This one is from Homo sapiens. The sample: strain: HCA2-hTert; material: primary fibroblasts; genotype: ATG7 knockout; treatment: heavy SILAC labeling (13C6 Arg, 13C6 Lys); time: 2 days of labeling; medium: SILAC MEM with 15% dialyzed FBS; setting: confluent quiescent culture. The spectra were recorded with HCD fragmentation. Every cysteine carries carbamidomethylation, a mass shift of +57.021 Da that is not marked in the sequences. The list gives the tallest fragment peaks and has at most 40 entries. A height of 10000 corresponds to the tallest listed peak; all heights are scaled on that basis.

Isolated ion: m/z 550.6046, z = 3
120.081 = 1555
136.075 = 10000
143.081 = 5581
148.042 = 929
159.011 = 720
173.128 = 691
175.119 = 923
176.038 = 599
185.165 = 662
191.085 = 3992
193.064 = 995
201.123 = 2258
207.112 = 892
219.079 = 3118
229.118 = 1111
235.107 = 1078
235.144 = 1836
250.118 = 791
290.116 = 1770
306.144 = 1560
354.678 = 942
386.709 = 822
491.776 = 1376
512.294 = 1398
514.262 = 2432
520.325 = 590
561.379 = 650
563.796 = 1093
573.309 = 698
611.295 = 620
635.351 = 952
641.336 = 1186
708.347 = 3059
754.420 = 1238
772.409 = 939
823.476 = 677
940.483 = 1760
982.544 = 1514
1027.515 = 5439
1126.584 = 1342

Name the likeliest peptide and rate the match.
SMAAYVSGELEHVTR (near certain)

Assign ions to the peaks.
136.075 (Y immonium), 143.081 (internal AA), 1027.515 (y9), 191.085 (a2), 219.079 (b2), 514.262 (y9²⁺), 201.123 (internal VT), 290.116 (b3), 940.483 (y8), 306.144 (internal AAY), 512.294 (y4), 1126.584 (y10), 754.420 (y6), 641.336 (y5), 563.796 (y10²⁺), 235.107 (internal AY), 175.119 (y1), 207.112 (internal AY-CO), 173.128 (internal VT-CO)